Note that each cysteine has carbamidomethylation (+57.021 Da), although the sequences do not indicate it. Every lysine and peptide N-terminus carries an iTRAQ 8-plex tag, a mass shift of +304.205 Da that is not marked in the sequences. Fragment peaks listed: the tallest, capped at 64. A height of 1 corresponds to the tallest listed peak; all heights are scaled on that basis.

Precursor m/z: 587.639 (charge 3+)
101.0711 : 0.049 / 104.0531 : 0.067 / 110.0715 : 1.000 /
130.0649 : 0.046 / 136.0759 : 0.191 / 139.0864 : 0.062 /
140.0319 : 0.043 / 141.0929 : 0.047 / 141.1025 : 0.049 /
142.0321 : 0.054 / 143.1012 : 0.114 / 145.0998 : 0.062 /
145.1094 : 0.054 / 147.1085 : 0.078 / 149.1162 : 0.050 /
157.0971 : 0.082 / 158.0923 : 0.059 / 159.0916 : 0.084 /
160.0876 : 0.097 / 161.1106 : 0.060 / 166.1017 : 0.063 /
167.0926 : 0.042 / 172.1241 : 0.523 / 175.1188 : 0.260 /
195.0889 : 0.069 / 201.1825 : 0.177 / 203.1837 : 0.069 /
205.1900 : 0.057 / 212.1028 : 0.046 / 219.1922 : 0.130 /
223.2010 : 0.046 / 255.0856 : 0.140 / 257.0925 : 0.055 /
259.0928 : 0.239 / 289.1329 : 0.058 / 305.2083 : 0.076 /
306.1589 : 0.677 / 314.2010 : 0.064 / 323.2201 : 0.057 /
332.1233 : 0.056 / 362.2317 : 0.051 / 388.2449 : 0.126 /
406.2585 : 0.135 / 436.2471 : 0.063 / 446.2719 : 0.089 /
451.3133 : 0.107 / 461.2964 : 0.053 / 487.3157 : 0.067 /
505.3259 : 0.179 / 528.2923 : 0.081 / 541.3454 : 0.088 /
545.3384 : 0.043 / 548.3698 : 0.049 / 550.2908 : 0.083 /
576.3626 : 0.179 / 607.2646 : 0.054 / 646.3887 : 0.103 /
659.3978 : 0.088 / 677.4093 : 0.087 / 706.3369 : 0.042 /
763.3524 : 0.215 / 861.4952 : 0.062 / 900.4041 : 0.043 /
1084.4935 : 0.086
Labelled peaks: y1+ (175.1188), y2+ (306.1589), y4+ (607.2646), y5+ (706.3369), y6+ (763.3524), y7+ (900.4041), y9+ (1084.4935), b1+ (406.2585), b2+ (505.3259), b3+ (576.3626), b4+ (677.4093), b6+ (861.4952), b8++ (528.2923), y1-NH3+ (158.0923), y2-NH3+ (289.1329), b2-H2O+ (487.3157), b4-H2O+ (659.3978), a3+ (548.3698), int(GV) (157.0971), int(HG-CO) (167.0926), int(HG) (195.0889), immonium M (104.0531), immonium H (110.0715), immonium W (159.0916)
Match: TVATPSHGVWDMR
P(correct): 0.99
Modifications: only the fixed ones
Formula: C70[13C]7H121N22[15N]O22S
Theoretical neutral mass: 1759.8982 Da
Bonds covered: 10 of 12

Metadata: enzyme=trypsin. Tandem mass spectra were obtained on Q Exactive.